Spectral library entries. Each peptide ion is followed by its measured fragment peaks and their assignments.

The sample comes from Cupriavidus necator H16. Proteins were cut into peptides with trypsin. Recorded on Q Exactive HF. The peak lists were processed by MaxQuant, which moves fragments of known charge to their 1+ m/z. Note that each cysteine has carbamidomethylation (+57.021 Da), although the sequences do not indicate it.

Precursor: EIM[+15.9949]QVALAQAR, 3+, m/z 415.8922
Masse 101.071, Int. 333 immonium Q
Masse 102.055, Int. 111 a1
Masse 120.081, Int. 335
Masse 129.066, Int. 184
Masse 129.103, Int. 551
Masse 130.086, Int. 266
Masse 132.081, Int. 216
Masse 143.118, Int. 201
Masse 147.113, Int. 372
Masse 157.134, Int. 211 internal AL-CO
Masse 158.092, Int. 260 y1-NH3
Masse 159.091, Int. 178
Masse 165.070, Int. 190
Masse 170.060, Int. 239
Masse 173.128, Int. 132
Masse 175.120, Int. 742 y1
Masse 183.113, Int. 112
Masse 185.128, Int. 143 internal AL
Masse 197.129, Int. 301
Masse 200.103, Int. 133 internal AQ
Masse 201.124, Int. 148
Masse 210.416, Int. 142
Masse 210.440, Int. 337
Masse 212.104, Int. 154
Masse 215.140, Int. 188 a2
Masse 229.131, Int. 109 y2-NH3
Masse 241.134, Int. 168
Masse 246.156, Int. 225 y2
Masse 246.181, Int. 124
Masse 276.101, Int. 328 internal M[+15.9949]Q
Masse 288.204, Int. 236
Masse 300.156, Int. 163
Masse 305.220, Int. 141
Masse 372.158, Int. 619 b3-H2O
Masse 374.214, Int. 451 y3
Masse 389.185, Int. 251 internal IM[+15.9949]Q
Masse 445.253, Int. 1000 y4
Masse 500.216, Int. 262 b4-H2O
Masse 558.337, Int. 798 y5
Masse 629.374, Int. 282 y6
Estimated confidence: 99%

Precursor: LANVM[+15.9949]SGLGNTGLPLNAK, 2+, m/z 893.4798
Masse 104.973, Int. 83
Masse 110.072, Int. 190
Masse 113.073, Int. 85
Masse 129.103, Int. 232 y1-H2O
Masse 147.113, Int. 149 y1
Masse 156.213, Int. 83
Masse 178.054, Int. 83
Masse 185.129, Int. 216 b2
Masse 186.124, Int. 273
Masse 193.738, Int. 84
Masse 198.053, Int. 87
Masse 211.144, Int. 115 internal LP
Masse 211.437, Int. 207
Masse 211.461, Int. 242
Masse 218.150, Int. 122 y2
Masse 261.556, Int. 92
Masse 299.172, Int. 448 b3
Masse 325.187, Int. 139 internal PLN
Masse 332.192, Int. 183 y3
Masse 361.153, Int. 85 internal NVM[+15.9949]
Masse 370.246, Int. 94
Masse 525.302, Int. 180 y5-NH3
Masse 542.333, Int. 1000 y5
Masse 547.112, Int. 90
Masse 712.453, Int. 91
Masse 813.493, Int. 105 y8
Masse 946.051, Int. 100
Masse 984.539, Int. 121 y10
Masse 1154.632, Int. 99
Masse 1241.688, Int. 153 y13
Estimated confidence: 99%

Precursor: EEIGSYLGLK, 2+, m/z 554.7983
Masse 102.055, Int. 626 a1
Masse 110.072, Int. 275
Masse 120.081, Int. 497
Masse 128.244, Int. 153
Masse 129.066, Int. 167
Masse 129.102, Int. 500 y1-H2O
Masse 130.086, Int. 380 y1-NH3
Masse 136.076, Int. 903 immonium Y
Masse 143.118, Int. 224
Masse 147.113, Int. 659 y1
Masse 166.662, Int. 162
Masse 167.082, Int. 276
Masse 195.076, Int. 328
Masse 211.232, Int. 485
Masse 211.256, Int. 262
Masse 213.087, Int. 387
Masse 231.097, Int. 755 a2
Masse 241.083, Int. 468 b2-H2O
Masse 259.093, Int. 450 b2
Masse 290.114, Int. 166
Masse 305.262, Int. 203
Masse 317.219, Int. 700 y3
Masse 326.171, Int. 229
Masse 357.547, Int. 159
Masse 414.280, Int. 185
Masse 430.298, Int. 186 y4
Masse 526.293, Int. 220
Masse 593.366, Int. 205 y5
Masse 737.420, Int. 1000 y7
Estimated confidence: 99%

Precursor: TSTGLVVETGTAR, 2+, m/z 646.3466
Masse 110.071, Int. 130
Masse 113.071, Int. 111
Masse 116.071, Int. 93
Masse 120.081, Int. 569
Masse 129.103, Int. 278
Masse 130.087, Int. 97
Masse 141.066, Int. 178 internal TG-H2O
Masse 143.082, Int. 143
Masse 157.097, Int. 223
Masse 159.077, Int. 205 internal TG
Masse 161.092, Int. 271 a2
Masse 167.082, Int. 90
Masse 169.061, Int. 126
Masse 171.077, Int. 219 b2-H2O
Masse 175.119, Int. 350 y1
Masse 185.091, Int. 318
Masse 189.087, Int. 268 b2
Masse 195.077, Int. 392
Masse 201.088, Int. 111
Masse 210.543, Int. 190
Masse 210.568, Int. 218
Masse 213.087, Int. 659
Masse 254.150, Int. 122 internal TGL-H2O
Masse 272.127, Int. 126 b3-H2O
Masse 272.161, Int. 273 internal TGL
Masse 311.133, Int. 116
Masse 329.145, Int. 223 b4-H2O
Masse 342.143, Int. 176
Masse 345.227, Int. 97
Masse 360.155, Int. 119
Masse 404.228, Int. 116 y4
Masse 442.227, Int. 102 b5-H2O
Masse 505.271, Int. 246 y5
Masse 634.318, Int. 377 y6
Masse 686.349, Int. 219
Masse 733.387, Int. 1000 y7
Masse 832.456, Int. 958 y8
Masse 945.542, Int. 119 y9
Masse 1002.554, Int. 354 y10
Masse 1078.542, Int. 264
Estimated confidence: 99%

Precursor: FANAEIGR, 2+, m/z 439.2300
Masse 101.007, Int. 33
Masse 103.054, Int. 50
Masse 110.072, Int. 200
Masse 115.087, Int. 60
Masse 120.081, Int. 1000 immonium F
Masse 127.086, Int. 31
Masse 129.102, Int. 389
Masse 129.882, Int. 39
Masse 130.087, Int. 64
Masse 136.076, Int. 133
Masse 147.113, Int. 46
Masse 157.097, Int. 104
Masse 157.134, Int. 159
Masse 158.092, Int. 44 y1-NH3
Masse 175.119, Int. 63 y1
Masse 185.128, Int. 60
Masse 186.088, Int. 49 internal AN
Masse 191.118, Int. 198 a2
Masse 192.016, Int. 105
Masse 192.999, Int. 107
Masse 200.139, Int. 57
Masse 210.025, Int. 65
Masse 212.155, Int. 63
Masse 215.540, Int. 33
Masse 219.112, Int. 70 b2
Masse 232.141, Int. 52 y2
Masse 242.150, Int. 37
Masse 252.036, Int. 63
Masse 271.139, Int. 62
Masse 284.171, Int. 55
Masse 305.268, Int. 40
Masse 328.200, Int. 34 y3-NH3
Masse 336.122, Int. 30
Masse 345.223, Int. 55 y3
Masse 349.163, Int. 68
Masse 474.264, Int. 52 y4
Masse 495.267, Int. 163
Masse 545.307, Int. 57 y5
Masse 659.345, Int. 115 y6
Masse 730.379, Int. 80 y7
Estimated confidence: 99%